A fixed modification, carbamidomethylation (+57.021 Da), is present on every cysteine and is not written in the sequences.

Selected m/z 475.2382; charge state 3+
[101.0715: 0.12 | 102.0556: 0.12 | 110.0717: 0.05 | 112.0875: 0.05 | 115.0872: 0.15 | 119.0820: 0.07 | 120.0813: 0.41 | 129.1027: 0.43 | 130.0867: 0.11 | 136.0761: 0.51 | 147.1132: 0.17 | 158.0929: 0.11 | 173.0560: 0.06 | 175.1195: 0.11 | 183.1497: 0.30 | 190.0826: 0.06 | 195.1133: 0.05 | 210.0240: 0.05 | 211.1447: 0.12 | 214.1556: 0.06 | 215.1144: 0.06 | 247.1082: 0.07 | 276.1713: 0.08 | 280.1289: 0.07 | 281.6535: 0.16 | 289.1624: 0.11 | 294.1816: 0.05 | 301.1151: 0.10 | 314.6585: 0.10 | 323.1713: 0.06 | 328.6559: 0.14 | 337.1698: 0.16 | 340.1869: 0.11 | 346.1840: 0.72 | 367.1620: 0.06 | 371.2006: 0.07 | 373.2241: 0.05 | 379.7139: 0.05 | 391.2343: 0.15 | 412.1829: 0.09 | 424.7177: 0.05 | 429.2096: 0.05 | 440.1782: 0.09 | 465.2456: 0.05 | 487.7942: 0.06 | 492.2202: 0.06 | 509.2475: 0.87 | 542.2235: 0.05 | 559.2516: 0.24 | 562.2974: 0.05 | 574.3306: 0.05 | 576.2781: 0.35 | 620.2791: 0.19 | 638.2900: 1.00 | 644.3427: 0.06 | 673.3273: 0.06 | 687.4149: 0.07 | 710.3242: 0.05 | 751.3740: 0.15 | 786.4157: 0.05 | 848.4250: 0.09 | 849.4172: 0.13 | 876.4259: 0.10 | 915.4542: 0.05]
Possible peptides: {"FKDGQPLEYGGGR": 0.98}
PTMs: none; Molecular formula: C63H94N18O20; Calculated monoisotopic mass: 1422.6892 Da; Intensity explained: 70%; Cleavage: one end was not made by the enzyme; Order not fixed by the main ion series: F1-K2, D3-Q5
Annotation: 101.0715 (imm. Q); 102.0556 (imm. E); 112.0875 (imm. R-NH3); 120.0813 (imm. F); 136.0761 (imm. Y); 158.0929 (y1-NH3); 173.0560 (int. DG); 175.1195 (y1); 183.1497 (int. PL-CO); 211.1447 (int. PL); 215.1144 (y2-NH3); 276.1713 (b2); 280.1289 (b5-NH3^2); 289.1624 (y3); 301.1151 (int. DGQ); 328.6559 (b6-NH3^2); 337.1698 (b6^2); 340.1869 (int. PLE); 346.1840 (y4); 424.7177 (y8^2); 429.2096 (int. KDGQ); 492.2202 (y5-NH3); 509.2475 (y5); 559.2516 (b5-NH3); 576.2781 (b5); 620.2791 (y6-H2O); 638.2900 (y6); 673.3273 (b6); 751.3740 (y7); 786.4157 (b7); 848.4250 (y8); 915.4542 (b8)

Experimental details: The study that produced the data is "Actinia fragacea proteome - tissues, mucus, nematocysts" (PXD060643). Organism of origin: Actinia fragacea. Conditions of this sample: extract: SDT buffer protein extract, trypsin digest. Digested with trypsin. MS instrument: Q Exactive HF | fragmentation: HCD.